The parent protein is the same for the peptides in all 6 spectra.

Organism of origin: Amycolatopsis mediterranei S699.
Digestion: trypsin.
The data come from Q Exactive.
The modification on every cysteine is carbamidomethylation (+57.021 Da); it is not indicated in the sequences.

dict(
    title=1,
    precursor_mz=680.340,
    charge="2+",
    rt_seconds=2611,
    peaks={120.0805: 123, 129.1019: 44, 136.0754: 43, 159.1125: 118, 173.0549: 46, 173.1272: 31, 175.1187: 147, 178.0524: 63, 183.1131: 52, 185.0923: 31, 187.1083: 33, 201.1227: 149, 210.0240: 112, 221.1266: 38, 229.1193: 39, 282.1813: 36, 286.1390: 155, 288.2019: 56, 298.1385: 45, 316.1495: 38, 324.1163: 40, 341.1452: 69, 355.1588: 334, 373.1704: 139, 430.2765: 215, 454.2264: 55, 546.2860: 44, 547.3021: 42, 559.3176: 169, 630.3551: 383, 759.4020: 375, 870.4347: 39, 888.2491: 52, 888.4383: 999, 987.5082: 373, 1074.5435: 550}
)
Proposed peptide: GDISVEEAEAALR
Posterior probability: 99%
Assignments: 159.1125 [internal SV-CO]; 173.0549 [b2]; 173.1272 [internal IS-CO]; 175.1187 [y1]; 183.1131 [internal IS-H2O]; 187.1083 [internal SV]; 201.1227 [internal IS]; 229.1193 [internal DI]; 286.1390 [b3]; 288.2019 [y2]; 298.1385 [internal DIS-H2O]; 316.1495 [internal DIS]; 355.1588 [b4-H2O]; 373.1704 [b4]; 430.2765 [y4]; 454.2264 [b5-H2O]; 559.3176 [y5]; 630.3551 [y6]; 759.4020 [y7]; 870.4347 [y8-H2O]; 888.4383 [y8]; 987.5082 [y9]; 1074.5435 [y10]

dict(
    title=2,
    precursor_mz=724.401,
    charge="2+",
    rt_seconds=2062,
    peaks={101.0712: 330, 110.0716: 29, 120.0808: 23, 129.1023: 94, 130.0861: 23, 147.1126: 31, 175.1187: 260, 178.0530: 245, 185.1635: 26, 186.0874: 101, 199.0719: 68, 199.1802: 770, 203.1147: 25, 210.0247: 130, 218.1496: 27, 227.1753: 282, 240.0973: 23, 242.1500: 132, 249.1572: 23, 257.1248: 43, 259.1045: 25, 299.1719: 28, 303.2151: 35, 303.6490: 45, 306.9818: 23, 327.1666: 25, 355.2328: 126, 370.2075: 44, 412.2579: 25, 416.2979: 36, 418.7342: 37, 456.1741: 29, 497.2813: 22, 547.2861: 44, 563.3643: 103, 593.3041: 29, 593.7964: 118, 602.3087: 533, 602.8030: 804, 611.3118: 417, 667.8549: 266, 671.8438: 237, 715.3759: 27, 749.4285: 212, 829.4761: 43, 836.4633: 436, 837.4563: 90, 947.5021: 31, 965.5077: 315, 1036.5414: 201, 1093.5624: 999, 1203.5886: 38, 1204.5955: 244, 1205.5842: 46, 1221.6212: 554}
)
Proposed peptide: IIQGAESGEFLKR
Posterior probability: 99%
Assignments: 101.0712 [imm Q]; 120.0808 [imm F]; 175.1187 [y1]; 186.0874 [internal QG]; 199.1802 [a2]; 227.1753 [b2]; 242.1500 [internal IQ]; 257.1248 [internal QGA]; 299.1719 [internal IQG]; 303.2151 [y2]; 355.2328 [b3]; 370.2075 [internal IQGA]; 412.2579 [b4]; 416.2979 [y3]; 418.7342 [y7 2+]; 547.2861 [y10 2+]; 563.3643 [y4]; 602.3087 [y11-H2O 2+]; 602.8030 [y11-NH3 2+]; 611.3118 [y11 2+]; 667.8549 [y12 2+]; 749.4285 [y6]; 836.4633 [y7]; 947.5021 [y8-H2O]; 965.5077 [y8]; 1036.5414 [y9]; 1093.5624 [y10]; 1204.5955 [y11-NH3]; 1221.6212 [y11]

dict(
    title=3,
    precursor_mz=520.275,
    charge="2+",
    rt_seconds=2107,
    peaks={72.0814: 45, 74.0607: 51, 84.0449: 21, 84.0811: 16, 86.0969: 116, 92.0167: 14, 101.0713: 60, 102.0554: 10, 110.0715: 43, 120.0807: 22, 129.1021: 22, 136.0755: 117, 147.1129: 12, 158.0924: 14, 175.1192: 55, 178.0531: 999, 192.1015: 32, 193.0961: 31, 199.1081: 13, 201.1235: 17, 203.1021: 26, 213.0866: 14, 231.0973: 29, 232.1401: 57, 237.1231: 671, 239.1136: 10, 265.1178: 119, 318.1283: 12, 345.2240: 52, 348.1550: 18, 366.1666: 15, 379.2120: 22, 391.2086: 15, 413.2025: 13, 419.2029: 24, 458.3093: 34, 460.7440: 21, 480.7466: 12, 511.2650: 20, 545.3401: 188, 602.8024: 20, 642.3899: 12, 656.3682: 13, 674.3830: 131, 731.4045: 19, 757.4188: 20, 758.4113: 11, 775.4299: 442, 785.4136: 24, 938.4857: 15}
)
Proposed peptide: TYTESLIGR
Posterior probability: 99%
Assignments: 74.0607 [a1]; 84.0449 [imm E-H2O]; 86.0969 [imm L/I]; 102.0554 [imm E]; 136.0755 [imm Y]; 158.0924 [y1-NH3]; 175.1192 [y1]; 201.1235 [internal SL]; 203.1021 [internal TE-CO]; 213.0866 [internal TE-H2O]; 231.0973 [internal TE]; 232.1401 [y2]; 237.1231 [a2]; 265.1178 [b2]; 318.1283 [internal TES]; 345.2240 [y3]; 348.1550 [b3-H2O]; 366.1666 [b3]; 379.2120 [y7-H2O 2+]; 458.3093 [y4]; 460.7440 [y8-H2O 2+]; 511.2650 [precursor-H2O 2+]; 545.3401 [y5]; 656.3682 [y6-H2O]; 674.3830 [y6]; 757.4188 [y7-H2O]; 775.4299 [y7]; 938.4857 [y8]

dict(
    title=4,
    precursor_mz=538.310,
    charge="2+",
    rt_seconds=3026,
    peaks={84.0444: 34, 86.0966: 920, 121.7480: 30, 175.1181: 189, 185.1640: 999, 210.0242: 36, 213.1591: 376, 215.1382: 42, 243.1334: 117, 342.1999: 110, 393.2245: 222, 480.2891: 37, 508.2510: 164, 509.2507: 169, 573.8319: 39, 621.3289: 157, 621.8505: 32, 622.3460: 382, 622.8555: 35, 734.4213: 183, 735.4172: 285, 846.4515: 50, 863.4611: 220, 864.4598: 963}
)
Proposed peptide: VIELIDAFR
Posterior probability: 99%
Assignments: 84.0444 [imm E-H2O]; 86.0966 [imm L/I]; 175.1181 [y1]; 185.1640 [a2]; 213.1591 [b2]; 215.1382 [internal IE-CO]; 243.1334 [internal IE]; 342.1999 [b3]; 393.2245 [y3]; 508.2510 [y4]; 621.3289 [y5]; 734.4213 [y6]; 863.4611 [y7]

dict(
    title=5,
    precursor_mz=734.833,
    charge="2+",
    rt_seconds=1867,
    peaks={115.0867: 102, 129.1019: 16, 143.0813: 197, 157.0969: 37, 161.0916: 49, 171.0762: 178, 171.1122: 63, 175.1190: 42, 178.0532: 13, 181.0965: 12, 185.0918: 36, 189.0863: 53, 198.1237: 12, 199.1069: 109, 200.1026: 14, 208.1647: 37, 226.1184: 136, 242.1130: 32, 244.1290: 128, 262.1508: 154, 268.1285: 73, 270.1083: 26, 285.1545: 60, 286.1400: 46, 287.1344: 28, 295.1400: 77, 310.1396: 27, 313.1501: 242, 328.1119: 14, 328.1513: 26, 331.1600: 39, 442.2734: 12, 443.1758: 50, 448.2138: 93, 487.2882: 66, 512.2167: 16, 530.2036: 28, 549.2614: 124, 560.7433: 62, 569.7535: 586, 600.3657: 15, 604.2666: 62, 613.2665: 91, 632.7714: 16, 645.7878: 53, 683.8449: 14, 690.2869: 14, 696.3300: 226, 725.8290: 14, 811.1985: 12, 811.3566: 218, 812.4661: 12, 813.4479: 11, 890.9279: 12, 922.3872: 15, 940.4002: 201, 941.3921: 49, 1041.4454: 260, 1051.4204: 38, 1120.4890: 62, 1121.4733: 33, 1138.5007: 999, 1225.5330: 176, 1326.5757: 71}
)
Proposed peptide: AATSPTEDFTGESR
Posterior probability: 99%
Assignments: 115.0867 [a2]; 143.0813 [b2]; 157.0969 [internal SP-CO]; 161.0916 [internal TS-CO]; 171.0762 [internal TS-H2O]; 171.1122 [internal PT-CO]; 175.1190 [y1]; 181.0965 [internal PT-H2O]; 185.0918 [internal SP]; 189.0863 [internal TS]; 199.1069 [internal PT]; 226.1184 [b3-H2O]; 244.1290 [b3]; 262.1508 [y2]; 268.1285 [internal TSP-H2O]; 286.1400 [internal TSP]; 310.1396 [internal PTE-H2O]; 313.1501 [b4-H2O]; 328.1513 [internal PTE]; 331.1600 [b4]; 443.1758 [internal PTED]; 448.2138 [y4]; 512.2167 [y9-H2O 2+]; 549.2614 [y5]; 560.7433 [y10-H2O 2+]; 569.7535 [y10 2+]; 604.2666 [y11-H2O 2+]; 613.2665 [y11 2+]; 696.3300 [y6]; 725.8290 [precursor-H2O 2+]; 811.3566 [y7]; 922.3872 [y8-H2O]; 940.4002 [y8]; 1041.4454 [y9]; 1120.4890 [y10-H2O]; 1121.4733 [y10-NH3]; 1138.5007 [y10]; 1225.5330 [y11]; 1326.5757 [y12]

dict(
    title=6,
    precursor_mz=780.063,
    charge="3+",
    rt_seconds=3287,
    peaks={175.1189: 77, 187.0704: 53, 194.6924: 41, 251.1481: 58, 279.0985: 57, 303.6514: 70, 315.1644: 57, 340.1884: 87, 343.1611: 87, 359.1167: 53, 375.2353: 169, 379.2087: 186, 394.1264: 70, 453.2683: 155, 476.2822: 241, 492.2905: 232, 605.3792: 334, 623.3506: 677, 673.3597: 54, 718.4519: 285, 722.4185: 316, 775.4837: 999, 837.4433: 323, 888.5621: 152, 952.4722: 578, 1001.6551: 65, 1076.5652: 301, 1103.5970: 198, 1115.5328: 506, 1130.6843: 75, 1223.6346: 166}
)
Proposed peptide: IHQLLLGEDGFYDDVFTSLR
Posterior probability: 99%
Assignments: 175.1189 [y1]; 187.0704 [internal GE]; 251.1481 [b2]; 279.0985 [internal YD]; 359.1167 [internal GEDG]; 375.2353 [y3]; 379.2087 [b3]; 394.1264 [internal YDD]; 476.2822 [y4]; 492.2905 [b4]; 605.3792 [b5]; 623.3506 [y5]; 718.4519 [b6]; 722.4185 [y6]; 775.4837 [b7]; 837.4433 [y7]; 952.4722 [y8]; 1076.5652 [b10]; 1115.5328 [y9]; 1223.6346 [b11]

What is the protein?
Alpha-ketoglutarate decarboxylase (kgd, A0A9R0P5B5).

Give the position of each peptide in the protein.
IIQGAESGEFLKR (340-352), IHQLLLGEDGFYDDVFTSLR (353-372), VIELIDAFR (395-403), TYTESLIGR (791-799), GDISVEEAEAALR (800-812), AATSPTEDFTGESR (1089-1102).

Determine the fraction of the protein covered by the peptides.
They cover 6% of the protein, 78 of its 1235 residues.